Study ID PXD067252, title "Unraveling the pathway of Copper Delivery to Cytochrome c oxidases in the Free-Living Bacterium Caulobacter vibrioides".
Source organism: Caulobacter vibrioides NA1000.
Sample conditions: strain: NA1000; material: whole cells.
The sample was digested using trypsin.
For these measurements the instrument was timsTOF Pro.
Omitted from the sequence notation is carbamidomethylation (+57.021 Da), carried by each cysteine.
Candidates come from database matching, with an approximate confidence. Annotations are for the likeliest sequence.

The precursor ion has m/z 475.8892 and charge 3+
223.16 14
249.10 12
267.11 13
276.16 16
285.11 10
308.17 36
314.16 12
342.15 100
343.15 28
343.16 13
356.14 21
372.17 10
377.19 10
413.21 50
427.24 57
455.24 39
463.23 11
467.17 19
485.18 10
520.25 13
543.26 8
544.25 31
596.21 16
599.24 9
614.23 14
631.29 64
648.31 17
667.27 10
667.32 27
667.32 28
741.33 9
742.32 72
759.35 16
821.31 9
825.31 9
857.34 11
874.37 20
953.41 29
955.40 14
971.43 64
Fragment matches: y2+ at 276.16, y3+ at 413.21, y4+ at 544.25, y5+ at 631.29, y6+ at 759.35, y7+ at 874.37, y8+ at 971.43, b3+ at 342.15, b4+ at 455.24, b6+ at 667.32, y6-H2O+ at 741.33, y6-NH3+ at 742.32, y7-NH3+ at 857.34, y8-H2O+ at 953.41, a3+ at 314.16, a4+ at 427.24, int HE-H2O at 249.10, int HE at 267.11, int GHL at 308.17, int SMH at 356.14, int HLPD at 463.23, int SMHE at 485.18
Leading candidate: FGHLPDQSMHEK - almost certain, 99%
Calculated monoisotopic mass: 1424.6507 Da
Error: -3.4 ppm
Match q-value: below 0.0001
Protein: Isocitrate lyase (CCNA_01841, A0A0H3C983)
Location: 114-125
Species: Caulobacter vibrioides
Observed mass: 1424.646 Da